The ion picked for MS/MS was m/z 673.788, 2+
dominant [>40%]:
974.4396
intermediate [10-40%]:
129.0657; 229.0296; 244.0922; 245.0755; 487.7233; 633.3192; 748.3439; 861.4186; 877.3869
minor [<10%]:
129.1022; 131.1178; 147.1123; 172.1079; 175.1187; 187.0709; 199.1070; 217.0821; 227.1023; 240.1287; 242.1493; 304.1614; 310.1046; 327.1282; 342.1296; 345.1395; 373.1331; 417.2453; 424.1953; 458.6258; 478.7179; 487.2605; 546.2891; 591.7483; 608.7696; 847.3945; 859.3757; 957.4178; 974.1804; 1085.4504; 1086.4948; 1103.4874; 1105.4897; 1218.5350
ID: GADEPEDSELER
Probability: 0.99
Modified residues: none; Chemical formula: C53H83N15O26; Share of listed intensity explained: 80%; Backbone bonds with an ion: 10 of 11; Measured neutral mass: 1345.561 Da; Order not shown by the fragments: G1-A2
Annotated peaks:
| m/z | ion |
|---|---|
| 175.1187 | y1 |
| 304.1614 | y2 |
| 417.2453 | y3 |
| 546.2891 | y4 |
| 633.3192 | y5 |
| 748.3439 | y6 |
| 877.3869 | y7 |
| 974.4396 | y8 |
| 487.7233 | y8²⁺ |
| 1103.4874 | y9 |
| 129.0657 | b2 |
| 244.0922 | b3 |
| 373.1331 | b4 |
| 859.3757 | y7-H2O |
| 957.4178 | y8-NH3 |
| 478.7179 | y8-H2O²⁺ |
| 345.1395 | a4 |
| 187.0709 | internal-AD |
| 199.1070 | internal-EP-CO |
| 217.0821 | internal-SE |
| 227.1023 | internal-EP |
| 245.0755 | internal-DE |
| 342.1296 | internal-DEP |

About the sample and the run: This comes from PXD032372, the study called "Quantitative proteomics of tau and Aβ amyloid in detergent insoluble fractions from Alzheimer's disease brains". The sample comes from Homo sapiens. Experimental condition: material: frontal cortex; clinical group: Alzheimer's disease. Proteolysis: trypsin. How were the spectra acquired? On Orbitrap Eclipse, using HCD.